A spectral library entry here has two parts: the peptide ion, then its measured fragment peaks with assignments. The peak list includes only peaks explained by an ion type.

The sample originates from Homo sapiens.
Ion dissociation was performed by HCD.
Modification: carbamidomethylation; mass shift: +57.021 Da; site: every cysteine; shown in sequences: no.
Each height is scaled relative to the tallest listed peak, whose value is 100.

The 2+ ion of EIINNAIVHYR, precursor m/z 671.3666
110.072	2	immonium H
175.119	9	y1
215.139	77	a2
225.122	10	b2-H2O
228.133	10	internal IN
243.133	46	b2
300.130	8	internal NNA
338.181	21	y2
356.217	5	b3
413.214	8	internal INNA
475.241	56	y3
493.758	17	y8++
541.787	16	y9-NH3++
550.304	46	y9++
574.309	69	y4
584.305	5	b5
637.333	7	b6-H2O
638.321	8	b6-NH3
655.338	8	b6
662.360	24	precursor-H2O++
662.856	26	precursor-NH3++
687.392	64	y5
758.430	48	y6
872.465	39	y7
969.492	20	y8-NH3
986.513	100	y8
1099.599	46	y9
Confidence: 99%

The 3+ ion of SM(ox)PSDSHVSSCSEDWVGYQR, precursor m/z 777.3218
101.071	5	immonium Q
102.055	19	immonium E
110.071	27	immonium H
133.042	5	immonium C(cam)
136.076	45	immonium Y
158.093	5	y1-NH3
159.091	26	immonium W
171.076	15	b2-CH4SO
175.119	33	y1
235.074	74	b2
303.177	9	y2
466.238	9	y3
523.263	88	y4
622.331	39	y5
808.409	36	y6
855.365	6	y14++
923.435	21	y7
1039.435	9	y18-H2O++
1048.440	100	y18++
1139.521	8	y9
1173.421	6	b11-H2O
1299.521	7	y10
1386.552	14	y11
1473.581	35	y12
1572.686	14	y13
Confidence: 99%

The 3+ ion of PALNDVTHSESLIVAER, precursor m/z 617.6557
110.071	8	immonium H
141.102	30	a2
169.097	45	b2
175.118	11	y1
185.127	2	internal AL
282.180	11	b3
343.158	3	internal LND
375.196	15	y3
396.222	2	b4
415.710	8	b8-H2O++
424.718	9	b8++
468.230	13	b9++
474.266	35	y4
511.249	8	b5
523.749	9	b10-H2O++
532.752	16	b10++
562.281	3	y10-NH3++
567.259	11	b11-H2O++
570.804	18	y10++
576.263	14	b11++
587.349	33	y5
593.293	3	b6-NH3
611.651	27	precursor-H2O+++
611.987	77	precursor-NH3+++
621.329	8	y11++
623.801	8	b12-H2O++
632.809	15	b12++
633.309	16	b12++ iso1
670.860	13	y12++
671.365	15	y12++ iso1
689.355	4	b13++
700.426	8	y6
711.364	4	b7
728.377	9	y13++
785.391	35	y14++
785.894	46	y14++ iso1
787.465	24	y7
832.940	3	y15-H2O++
833.427	12	y15-NH3++
841.936	71	y15++
842.438	100	y15++ iso1
868.938	4	y16-NH3++
877.459	58	y16++
877.957	75	y16++ iso1
916.507	11	y8
1003.534	28	y9
1140.592	3	y10
Confidence: 99%

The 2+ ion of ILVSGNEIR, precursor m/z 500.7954
158.093	2	y1-NH3
159.113	2	internal VS-CO
175.120	15	y1
185.166	6	internal LV-CO
187.109	3	internal VS
199.182	80	a2
213.161	3	internal LV
227.177	47	b2
271.178	2	y2-NH3
288.205	26	y2
388.148	4	internal SGNE
417.253	3	y3
531.294	2	y4
588.313	19	y5
657.335	3	y6-H2O
658.324	4	y6-NH3
675.345	76	y6
756.405	5	y7-H2O
757.394	6	y7-NH3
774.414	100	y7
887.500	8	y8
Confidence: 99%

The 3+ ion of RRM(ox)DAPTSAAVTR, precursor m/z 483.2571
131.082	20	internal SA-CO
159.077	13	internal SA
171.113	10	internal AV
173.129	9	internal VT-CO
175.119	26	y1
181.098	10	internal PT-H2O
199.108	5	internal PT
201.124	15	internal VT
259.141	10	y2-NH3
276.168	24	y2
375.236	51	y3
401.726	9	y8++
446.273	100	y4
457.224	8	b8-H2O++
517.312	61	y5
604.343	92	y6
628.318	5	b12-H2O++
646.325	48	y12++
705.391	37	y7
784.440	17	y8-H2O
802.441	10	y8
Confidence: 90%

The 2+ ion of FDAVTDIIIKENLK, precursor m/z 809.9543
120.081	90	immonium F
129.102	37	y1-H2O
130.086	5	y1-NH3
143.118	11	internal AV-CO
147.113	23	y1
171.113	8	internal AV
187.071	6	internal DA
201.124	59	internal VT
229.118	22	internal DI
235.108	22	a2
263.103	51	b2
286.140	6	internal DAV
334.140	84	b3
443.248	7	internal TDII
485.268	10	y4-H2O
503.281	12	y4
631.376	31	y5
643.390	11	y11++
678.906	12	y12++
744.358	100	b7-H2O
857.544	41	y7
970.631	18	y8
1085.657	10	y9
1186.705	68	y10
Confidence: 99%